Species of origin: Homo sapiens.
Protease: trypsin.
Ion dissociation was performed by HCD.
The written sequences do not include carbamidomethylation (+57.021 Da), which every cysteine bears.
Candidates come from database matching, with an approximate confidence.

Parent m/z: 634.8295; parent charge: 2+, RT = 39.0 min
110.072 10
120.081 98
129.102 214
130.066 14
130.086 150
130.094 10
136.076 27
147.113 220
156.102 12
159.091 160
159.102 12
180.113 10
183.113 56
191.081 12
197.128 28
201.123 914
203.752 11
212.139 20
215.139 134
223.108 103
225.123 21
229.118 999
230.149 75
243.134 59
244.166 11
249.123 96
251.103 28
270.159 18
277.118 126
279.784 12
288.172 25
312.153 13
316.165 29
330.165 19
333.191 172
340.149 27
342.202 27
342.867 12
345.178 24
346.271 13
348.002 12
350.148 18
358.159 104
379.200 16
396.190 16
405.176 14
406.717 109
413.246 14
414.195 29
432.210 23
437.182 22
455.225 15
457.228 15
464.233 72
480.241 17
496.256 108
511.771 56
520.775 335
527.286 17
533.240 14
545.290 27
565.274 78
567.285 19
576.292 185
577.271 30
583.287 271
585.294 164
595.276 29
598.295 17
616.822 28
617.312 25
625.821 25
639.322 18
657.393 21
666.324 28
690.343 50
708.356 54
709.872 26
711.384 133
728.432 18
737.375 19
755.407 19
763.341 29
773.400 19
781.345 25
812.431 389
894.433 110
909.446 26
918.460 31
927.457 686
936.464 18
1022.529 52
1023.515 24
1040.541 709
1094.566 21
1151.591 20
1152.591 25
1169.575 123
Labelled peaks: y1-18 at 129.102, y1-17 at 130.086, imm Y at 136.076, y1 at 147.113, imm W at 159.091, a2 at 201.123, internal TK-18 at 212.139, internal EI-28 at 215.139, internal SY-28 at 223.108, internal EI-18 at 225.123, b2 at 229.118, internal TK at 230.149, internal EI at 243.134, internal SY at 251.103, internal IDT-18 at 312.153, y2-17 at 316.165, internal IDT at 330.165, y2 at 333.191, internal EID-18 at 340.149, b3 at 342.202, internal DTK at 345.178, internal YW at 350.148, internal EID at 358.159, internal KSY at 379.200, y6^2 at 406.717, internal DTKS at 432.210, internal SYW at 437.182, y7-18^2 at 455.225, b4 at 457.228, y7^2 at 464.233, y3 at 496.256, y8-18^2 at 511.771, y8^2 at 520.775, y4-18 at 565.274, y9-18^2 at 576.292, y4 at 583.287, y9^2 at 585.294, prec-18^2 at 625.821, y5 at 711.384, b7 at 773.400, y6 at 812.431, y7-18 at 909.446, b8-18 at 918.460, y7 at 927.457, b8 at 936.464, y8-18 at 1022.529, y8-17 at 1023.515, y8 at 1040.541, y9 at 1169.575
Leading candidate: VEIDTKSYWK
Confidence: 0.99
Molecular formula: C59H89N13O18
Calculated monoisotopic mass: 1267.6449 Da
Backbone bonds with an ion: 9 of 9
Protein match: Transthyretin (TTR, P02766)
Position in protein: 91-100
Measured neutral mass: 1267.644 Da